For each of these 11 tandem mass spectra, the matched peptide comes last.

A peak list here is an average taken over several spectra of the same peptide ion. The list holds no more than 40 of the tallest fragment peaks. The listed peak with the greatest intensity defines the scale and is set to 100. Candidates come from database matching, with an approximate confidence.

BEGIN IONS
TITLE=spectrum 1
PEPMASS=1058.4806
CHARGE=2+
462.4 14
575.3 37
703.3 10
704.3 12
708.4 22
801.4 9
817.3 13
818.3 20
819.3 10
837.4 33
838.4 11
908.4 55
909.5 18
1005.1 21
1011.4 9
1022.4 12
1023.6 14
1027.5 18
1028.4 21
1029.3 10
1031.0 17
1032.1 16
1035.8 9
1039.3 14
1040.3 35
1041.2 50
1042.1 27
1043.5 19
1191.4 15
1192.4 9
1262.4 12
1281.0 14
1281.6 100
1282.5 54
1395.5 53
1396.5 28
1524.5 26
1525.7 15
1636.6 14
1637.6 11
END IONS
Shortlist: {"QTTNFENPIYAEMDSEVK": "90%"}
Bond coverage: 7 of 17
Marked peaks:
1281.6,y11
908.4,y8
1282.5,y11 isotope
1395.5,y12
575.3,b5-NH3
837.4,y7
1396.5,y12 isotope
1524.5,y13
708.4,y6
1028.4,b9-NH3
818.3,b7-NH3
1027.5,b9-H2O
909.5,y8 isotope
1191.4,b10-NH3
1525.7,y13 isotope
462.4,y4
1636.6,b14-H2O
817.3,b7-H2O
704.3,b6-NH3
1637.6,b14-H2O isotope
838.4,y7 isotope
703.3,b6-H2O
1029.3,b9-NH3 isotope
819.3,b7-NH3 isotope
1192.4,b10-NH3 isotope

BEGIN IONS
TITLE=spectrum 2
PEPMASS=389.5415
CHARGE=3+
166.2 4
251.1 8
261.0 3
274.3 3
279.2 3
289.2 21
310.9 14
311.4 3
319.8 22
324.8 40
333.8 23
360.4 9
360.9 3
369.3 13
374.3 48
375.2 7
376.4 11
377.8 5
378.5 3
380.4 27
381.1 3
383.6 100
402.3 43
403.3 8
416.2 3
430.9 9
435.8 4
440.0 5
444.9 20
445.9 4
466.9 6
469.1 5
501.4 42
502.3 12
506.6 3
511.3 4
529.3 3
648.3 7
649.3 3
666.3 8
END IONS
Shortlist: {"RNTFM(ox)VLNR": "98%"}
Bond coverage: 4 of 8
Marked peaks:
374.3,b6-H2O++
402.3,y3
501.4,y4
324.8,y5++
333.8,b5++
289.2,y2
502.3,y4 isotope
430.9,b7-H2O++
666.3,b5
403.3,y3 isotope

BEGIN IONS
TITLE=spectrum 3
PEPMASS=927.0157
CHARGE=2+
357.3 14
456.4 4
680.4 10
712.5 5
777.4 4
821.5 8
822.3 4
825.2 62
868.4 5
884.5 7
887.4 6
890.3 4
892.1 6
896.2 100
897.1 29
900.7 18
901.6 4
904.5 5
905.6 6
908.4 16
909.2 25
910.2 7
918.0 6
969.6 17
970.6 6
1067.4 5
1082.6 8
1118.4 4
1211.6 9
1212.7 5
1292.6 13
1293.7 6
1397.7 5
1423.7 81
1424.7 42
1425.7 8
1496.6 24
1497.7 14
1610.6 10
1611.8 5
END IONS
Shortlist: {"TCPKPDELPFAVVVPLK": "90%"}
Bond coverage: 7 of 16
Marked peaks:
1423.7,y13
825.2,y15++
1424.7,y13 isotope
1496.6,b14
969.6,y9
357.3,y3
1497.7,b14 isotope
1211.6,y11
1082.6,y10
884.5,b8
970.6,y9 isotope
918.0,parent-H2O++
712.5,y13++
1397.7,b13
1212.7,y11 isotope
456.4,y4

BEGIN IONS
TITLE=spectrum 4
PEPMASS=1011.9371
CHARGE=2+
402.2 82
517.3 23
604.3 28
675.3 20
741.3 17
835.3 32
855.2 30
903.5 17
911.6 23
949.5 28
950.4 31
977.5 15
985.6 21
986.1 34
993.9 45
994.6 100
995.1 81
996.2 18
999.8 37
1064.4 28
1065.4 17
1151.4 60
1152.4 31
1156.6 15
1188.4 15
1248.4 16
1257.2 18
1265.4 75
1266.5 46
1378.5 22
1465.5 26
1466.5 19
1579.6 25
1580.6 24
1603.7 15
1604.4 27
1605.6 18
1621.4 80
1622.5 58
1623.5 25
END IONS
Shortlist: {"NSIENSLNSNDC(cam)ASDPASK": "99%"}
Bond coverage: 13 of 18
Marked peaks:
402.2,y4
1265.4,y12
1151.4,y11
1266.5,y12 isotope
835.3,y8
1152.4,y11 isotope
950.4,y9
855.2,b8-NH3 or y16++
1064.4,y10
604.3,y6
1465.5,y14
1579.6,y15
1580.6,y15 isotope
911.6,y17++
517.3,y5
1378.5,y13
675.3,y7
1466.5,y14 isotope
741.3,b7-NH3
1065.4,y10 isotope
1248.4,y12-NH3
1603.7,b15-H2O
1188.4,b11

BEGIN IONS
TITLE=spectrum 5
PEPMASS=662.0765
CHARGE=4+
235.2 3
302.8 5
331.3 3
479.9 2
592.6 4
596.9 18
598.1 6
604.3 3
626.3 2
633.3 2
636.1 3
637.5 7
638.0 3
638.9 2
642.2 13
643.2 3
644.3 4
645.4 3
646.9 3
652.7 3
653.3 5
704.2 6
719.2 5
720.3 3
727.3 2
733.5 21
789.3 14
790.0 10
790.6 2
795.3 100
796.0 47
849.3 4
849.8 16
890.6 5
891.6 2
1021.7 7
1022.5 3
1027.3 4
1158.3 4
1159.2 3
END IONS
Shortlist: {"VYWSDSKEDVIEAIKYDGTDRR": "90%"}
Bond coverage: 6 of 21
Marked peaks:
795.3,y20+++
733.5,y19+++
849.8,y21+++
789.3,y20-H2O+++
1021.7,b17++
890.6,y15++
302.8,y5++
1158.3,b20++
331.3,y2
235.2,a2
604.3,y5
633.3,b5-H2O

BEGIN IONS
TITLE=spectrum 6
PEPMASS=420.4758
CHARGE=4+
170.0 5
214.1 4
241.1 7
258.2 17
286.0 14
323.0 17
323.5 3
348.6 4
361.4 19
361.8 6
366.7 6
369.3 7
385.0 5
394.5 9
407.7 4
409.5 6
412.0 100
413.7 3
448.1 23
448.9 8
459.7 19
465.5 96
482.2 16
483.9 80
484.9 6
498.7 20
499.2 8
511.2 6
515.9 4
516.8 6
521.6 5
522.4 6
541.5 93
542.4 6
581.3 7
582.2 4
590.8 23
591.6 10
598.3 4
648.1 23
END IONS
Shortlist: {"WVVNVDAYHIIHGR": "99%"}
Bond coverage: 8 of 13
Marked peaks:
465.5,y12+++ or b8-H2O++
541.5,y9++
483.9,y8++
648.1,y11++
448.1,y7++
361.4,y9+++
258.2,a2
323.0,y8+++
482.2,y4
286.0,b2
394.5,y10+++
499.2,b4
581.3,b5-NH3
369.3,y3
214.1,y2-H2O
598.3,b5

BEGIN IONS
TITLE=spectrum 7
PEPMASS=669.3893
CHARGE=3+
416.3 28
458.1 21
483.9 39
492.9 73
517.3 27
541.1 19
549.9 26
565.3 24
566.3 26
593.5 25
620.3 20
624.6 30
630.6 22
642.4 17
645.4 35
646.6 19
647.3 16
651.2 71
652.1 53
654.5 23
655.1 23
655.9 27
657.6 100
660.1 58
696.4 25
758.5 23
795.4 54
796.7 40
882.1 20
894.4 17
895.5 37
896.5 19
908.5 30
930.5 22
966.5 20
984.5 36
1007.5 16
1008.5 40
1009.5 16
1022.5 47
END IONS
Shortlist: {"VPTLVSVVINPELQTPATK": "90%"}
Bond coverage: 9 of 18
Marked peaks:
492.9,y9++
795.4,b8
1022.5,b10
984.5,y9
645.4,y6
908.5,b9
416.3,y4
517.3,y5
655.9,y12++
549.9,y10++
696.4,b7
758.5,y7
930.5,b18++
646.6,y6 isotope

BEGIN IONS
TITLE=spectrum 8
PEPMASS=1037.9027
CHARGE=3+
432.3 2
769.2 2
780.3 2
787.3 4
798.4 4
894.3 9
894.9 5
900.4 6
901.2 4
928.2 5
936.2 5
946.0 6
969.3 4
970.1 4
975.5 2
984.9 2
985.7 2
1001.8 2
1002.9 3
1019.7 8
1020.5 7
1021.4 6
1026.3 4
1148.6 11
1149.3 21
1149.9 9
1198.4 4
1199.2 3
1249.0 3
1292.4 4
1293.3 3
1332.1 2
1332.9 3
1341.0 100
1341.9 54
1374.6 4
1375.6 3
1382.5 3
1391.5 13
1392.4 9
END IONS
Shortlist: {"STAATPSTVPTNIAPSKLPINSVYTGIVPSK": "90%"}
Bond coverage: 7 of 30
Marked peaks:
1341.0,y26++
1391.5,y27++ or b28++
1148.6,y22++
894.3,y26+++
936.2,y18++
1374.6,y13
1292.4,y25++
798.4,b9-H2O
1198.4,y23++
1375.6,y13 isotope
1249.0,y24++
432.3,b5

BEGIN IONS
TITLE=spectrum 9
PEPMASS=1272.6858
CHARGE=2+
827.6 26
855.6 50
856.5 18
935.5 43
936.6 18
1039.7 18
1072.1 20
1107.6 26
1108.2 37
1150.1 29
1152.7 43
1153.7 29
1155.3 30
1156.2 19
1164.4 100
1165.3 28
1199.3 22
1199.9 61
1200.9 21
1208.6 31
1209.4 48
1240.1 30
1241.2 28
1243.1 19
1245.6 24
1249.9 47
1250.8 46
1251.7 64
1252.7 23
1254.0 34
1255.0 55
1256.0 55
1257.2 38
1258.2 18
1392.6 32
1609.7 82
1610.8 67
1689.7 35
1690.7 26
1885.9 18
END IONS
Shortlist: {"RIFNKPVPSLPNMDSVFAEAIAK": "90%"}
Bond coverage: 9 of 22
Marked peaks:
1609.7,b14
1610.8,b14 isotope
1199.9,b22++
855.6,b7
1249.9,b11
1250.8,b11 isotope
1152.7,b10
935.5,y9
1689.7,y16
1392.6,y13
1153.7,b10 isotope
1107.6,b20++
827.6,a7
1690.7,y16 isotope
1072.1,b19++
936.6,y9 isotope
856.5,b7 isotope
1885.9,y18
1039.7,b9

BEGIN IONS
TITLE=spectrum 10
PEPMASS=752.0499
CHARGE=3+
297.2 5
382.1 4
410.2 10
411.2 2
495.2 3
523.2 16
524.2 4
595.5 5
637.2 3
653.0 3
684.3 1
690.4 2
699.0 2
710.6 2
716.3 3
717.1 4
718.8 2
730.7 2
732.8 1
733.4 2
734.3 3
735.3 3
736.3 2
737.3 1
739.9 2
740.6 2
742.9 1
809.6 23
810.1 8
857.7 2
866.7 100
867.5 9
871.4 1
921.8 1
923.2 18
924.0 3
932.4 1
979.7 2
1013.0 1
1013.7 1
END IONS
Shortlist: {"Q(pyro)GQIINPSEDPHLPQEEVLK": "90%"}
Bond coverage: 7 of 19
Marked peaks:
866.7,y15++
809.6,y14++
923.2,y16++
523.2,b5
410.2,b4
297.2,b3
595.5,y10++
382.1,a4
495.2,a5
716.3,b7-H2O
653.0,y11++
734.3,b7
637.2,b6
979.7,y17++
411.2,b4 isotope

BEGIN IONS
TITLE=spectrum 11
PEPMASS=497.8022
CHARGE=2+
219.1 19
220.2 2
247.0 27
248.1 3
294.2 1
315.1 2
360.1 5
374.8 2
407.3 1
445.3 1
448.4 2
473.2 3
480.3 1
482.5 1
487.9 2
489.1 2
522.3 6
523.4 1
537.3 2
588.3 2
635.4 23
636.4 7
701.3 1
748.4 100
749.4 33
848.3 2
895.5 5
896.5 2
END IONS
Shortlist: {"VFILDLFK": "99%"}
Bond coverage: 6 of 7
Marked peaks:
748.4,y6
749.4,y6 isotope
247.0,b2
635.4,y5
219.1,a2
636.4,y5 isotope
522.3,y4
360.1,b3
895.5,y7
473.2,b4
896.5,y7 isotope
848.3,b7
588.3,b5
523.4,y4 isotope

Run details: Origin (species): Rattus norvegicus. Fragmented using CID. Fragments were measured at unit resolution, so match them within 0.5 m/z.